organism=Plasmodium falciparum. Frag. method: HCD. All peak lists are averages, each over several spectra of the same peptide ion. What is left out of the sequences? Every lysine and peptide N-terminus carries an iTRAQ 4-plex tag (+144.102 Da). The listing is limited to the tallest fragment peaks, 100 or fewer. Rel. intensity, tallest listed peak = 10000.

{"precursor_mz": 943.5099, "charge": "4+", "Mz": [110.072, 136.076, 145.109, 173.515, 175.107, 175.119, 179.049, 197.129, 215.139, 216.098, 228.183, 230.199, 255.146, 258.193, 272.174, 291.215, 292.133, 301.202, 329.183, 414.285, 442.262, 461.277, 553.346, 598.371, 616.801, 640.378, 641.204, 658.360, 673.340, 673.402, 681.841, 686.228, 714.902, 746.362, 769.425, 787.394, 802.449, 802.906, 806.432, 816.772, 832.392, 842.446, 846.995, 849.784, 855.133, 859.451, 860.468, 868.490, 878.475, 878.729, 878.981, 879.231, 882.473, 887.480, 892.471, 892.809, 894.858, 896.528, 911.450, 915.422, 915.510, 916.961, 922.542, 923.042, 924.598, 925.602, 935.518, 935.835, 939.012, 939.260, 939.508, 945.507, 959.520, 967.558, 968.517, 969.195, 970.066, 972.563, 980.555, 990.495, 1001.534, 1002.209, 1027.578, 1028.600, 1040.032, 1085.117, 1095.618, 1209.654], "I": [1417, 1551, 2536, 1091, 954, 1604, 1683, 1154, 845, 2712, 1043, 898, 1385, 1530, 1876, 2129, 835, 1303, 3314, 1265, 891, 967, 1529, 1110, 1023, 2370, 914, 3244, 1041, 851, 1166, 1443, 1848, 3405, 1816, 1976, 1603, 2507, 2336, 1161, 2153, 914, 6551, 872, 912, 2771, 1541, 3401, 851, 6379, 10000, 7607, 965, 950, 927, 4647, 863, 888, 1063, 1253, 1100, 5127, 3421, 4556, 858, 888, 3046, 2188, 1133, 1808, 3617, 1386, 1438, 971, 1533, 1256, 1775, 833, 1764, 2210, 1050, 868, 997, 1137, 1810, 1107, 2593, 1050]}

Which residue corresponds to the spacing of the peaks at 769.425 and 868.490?
Here the gap is 99.065, a match for valine (V) with its residue mass of 99.068.

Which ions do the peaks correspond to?
175.119 is y1 +R, 272.174 is y2 +P, 553.346 is y5 +PAI, 640.378 is y6 +S, 769.425 is y7 +E, 868.490 is y8 +V, 967.558 is y9 +V, 1095.618 is y10 +Q, 846.995 is y14^2, 896.528 is y15^2 +V, 970.066 is y16^2 +F, 1027.578 is y17^2 +D, 980.555 is y23^3, 878.729 is y28^4, 832.392 is b6, 681.841 is b9^2 +EEK, 746.362 is b10^2 +E, 802.906 is b11^2 +L, 859.451 is b12^2 +L, 916.961 is b13^2 +D, 990.495 is b14^2 +F, 1040.032 is b15^2 +V, 816.772 is b17^3 +PK, 892.809 is b19^3 +LD, 968.517 is b21^3 +QV, 1001.534 is b22^3 +V, 255.146 is y2-17, 939.012 is prec-18^4, 939.260 is prec-17^4, 598.371 is internal PKLD, 145.109 is whole tag, 878.981 is y28^4+i, 879.231 is y28^4+2i, 939.508 is prec-17^4+i

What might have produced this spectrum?
DSRDVDEEKELLDFVPKLDQVVESPAIPR - 99%